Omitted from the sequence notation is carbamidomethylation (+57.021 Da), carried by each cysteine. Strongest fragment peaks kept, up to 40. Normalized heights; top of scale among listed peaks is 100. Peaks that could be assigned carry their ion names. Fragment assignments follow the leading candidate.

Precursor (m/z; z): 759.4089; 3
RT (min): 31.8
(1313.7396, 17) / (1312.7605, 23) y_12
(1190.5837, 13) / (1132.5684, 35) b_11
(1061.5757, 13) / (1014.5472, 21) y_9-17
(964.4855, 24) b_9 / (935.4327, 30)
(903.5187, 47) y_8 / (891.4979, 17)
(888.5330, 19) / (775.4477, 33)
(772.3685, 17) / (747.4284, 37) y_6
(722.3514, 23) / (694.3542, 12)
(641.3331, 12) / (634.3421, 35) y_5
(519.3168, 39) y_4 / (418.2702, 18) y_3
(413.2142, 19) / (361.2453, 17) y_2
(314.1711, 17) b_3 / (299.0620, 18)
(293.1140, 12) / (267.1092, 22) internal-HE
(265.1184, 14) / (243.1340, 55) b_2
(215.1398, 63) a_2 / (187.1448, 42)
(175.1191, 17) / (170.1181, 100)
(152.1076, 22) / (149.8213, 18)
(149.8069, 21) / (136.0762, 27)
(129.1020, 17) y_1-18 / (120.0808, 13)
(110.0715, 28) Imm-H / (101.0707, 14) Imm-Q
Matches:
* LEAELAAHEPAIQGVLDTGK(hib)K (very likely, 90%)
Theoretical neutral mass: 2275.2060 Da
Intensity explained: 49%
Backbone bonds with an ion: 10 of 20
Protein match: Spectrin alpha chain, non-erythrocytic 1 (Sptan1, P16546)
Position in protein: 1809-1829
Organism: Mus musculus
Order taken from the database: L1-E2, E4-E9, P10-A11, I12-Q13, G14-V15, K20-K21

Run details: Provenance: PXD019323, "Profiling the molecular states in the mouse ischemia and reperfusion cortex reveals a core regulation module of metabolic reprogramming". Species: Mus musculus. Protease: trypsin. The instrument was Q Exactive Plus, and the fragmentation method was HCD.